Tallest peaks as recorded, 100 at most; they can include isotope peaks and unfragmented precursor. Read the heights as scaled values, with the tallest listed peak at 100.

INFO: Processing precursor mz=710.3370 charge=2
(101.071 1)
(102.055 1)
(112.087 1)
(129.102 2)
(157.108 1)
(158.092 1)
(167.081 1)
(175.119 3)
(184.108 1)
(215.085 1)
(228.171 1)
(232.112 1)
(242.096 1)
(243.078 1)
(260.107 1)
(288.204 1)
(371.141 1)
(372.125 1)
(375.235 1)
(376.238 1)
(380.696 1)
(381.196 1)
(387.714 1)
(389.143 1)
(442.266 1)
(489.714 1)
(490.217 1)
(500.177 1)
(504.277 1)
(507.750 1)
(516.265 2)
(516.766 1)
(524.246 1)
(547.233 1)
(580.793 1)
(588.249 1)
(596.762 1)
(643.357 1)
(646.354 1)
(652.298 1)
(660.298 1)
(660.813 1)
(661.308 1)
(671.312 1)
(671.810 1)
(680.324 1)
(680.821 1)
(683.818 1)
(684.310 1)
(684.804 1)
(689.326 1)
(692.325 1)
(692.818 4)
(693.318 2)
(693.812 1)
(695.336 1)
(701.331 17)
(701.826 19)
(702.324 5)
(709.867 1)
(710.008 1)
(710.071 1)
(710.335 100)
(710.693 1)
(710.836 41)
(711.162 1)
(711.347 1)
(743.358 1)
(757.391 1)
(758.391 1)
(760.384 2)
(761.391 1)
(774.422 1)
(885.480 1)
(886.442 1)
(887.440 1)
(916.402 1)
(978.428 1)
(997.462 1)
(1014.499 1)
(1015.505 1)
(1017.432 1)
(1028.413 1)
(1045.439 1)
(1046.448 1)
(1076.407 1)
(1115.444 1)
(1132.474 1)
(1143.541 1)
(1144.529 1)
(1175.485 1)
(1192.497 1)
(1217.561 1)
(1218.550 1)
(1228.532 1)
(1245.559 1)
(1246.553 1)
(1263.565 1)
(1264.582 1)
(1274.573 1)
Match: QMEQENRESLR (prob. 99%)
Modified residues: none
Formula: C55H94N20O22S
Monoisotopic mass: 1418.6572 Da
Precursor mass error: +1.6 ppm
Share of listed intensity explained: 88%
From protein: Uncharacterized protein (Amuc_1394, B2UKU5)
Neutral mass: 1418.659 Da
What each peak is: 101.071 (a1+), 102.055 (E immonium), 112.087 (R-NH3 immonium), 157.108 (y1-H2O+), 158.092 (y1-NH3+), 175.119 (y1+), 232.112 (a2+), 242.096 (b2-H2O+), 243.078 (b2-NH3+), 260.107 (b2+), 288.204 (y2+), 371.141 (b3-H2O+), 372.125 (b3-NH3+), 375.235 (y3+), 376.238 (y3+ 13C), 387.714 (y6++), 500.177 (b4-NH3+), 504.277 (y4+), 507.750 (y8-NH3++), 516.265 (y8++), 516.766 (y8++ 13C), 580.793 (y9++), 643.357 (y5-NH3+), 701.331 (precursor-H2O++), 701.826 (precursor-NH3++), 702.324 (precursor-NH3++ 13C), 710.335 (precursor++), 710.836 (precursor++ 13C), 757.391 (y6-NH3+), 758.391 (y6-NH3+ 13C), 774.422 (y6+), 886.442 (y7-NH3+), 887.440 (y7-NH3+ 13C), 916.402 (b7+), 1014.499 (y8-NH3+), 1015.505 (y8-NH3+ 13C), 1028.413 (b8-NH3+), 1045.439 (b8+), 1046.448 (b8+ 13C), 1115.444 (b9-NH3+), 1132.474 (b9+), 1143.541 (y9-NH3+), 1217.561 (a10+), 1228.532 (b10-NH3+), 1245.559 (b10+), 1246.553 (b10+ 13C), 1274.573 (y10-NH3+)

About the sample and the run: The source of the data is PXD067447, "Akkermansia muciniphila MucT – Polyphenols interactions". Organism(s): Akkermansia muciniphila ATCC BAA-835. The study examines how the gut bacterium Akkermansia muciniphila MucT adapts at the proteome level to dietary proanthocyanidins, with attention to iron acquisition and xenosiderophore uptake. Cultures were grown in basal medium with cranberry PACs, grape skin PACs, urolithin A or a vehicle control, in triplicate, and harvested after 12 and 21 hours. Conditions of this sample: strain: MucT (ATCC BAA-835); material: cells; medium: basal medium; treatment: vehicle control; time: 21 h. For digestion, trypsin was used. Instrument used: Orbitrap Exploris 480. Fragmentation used: HCD.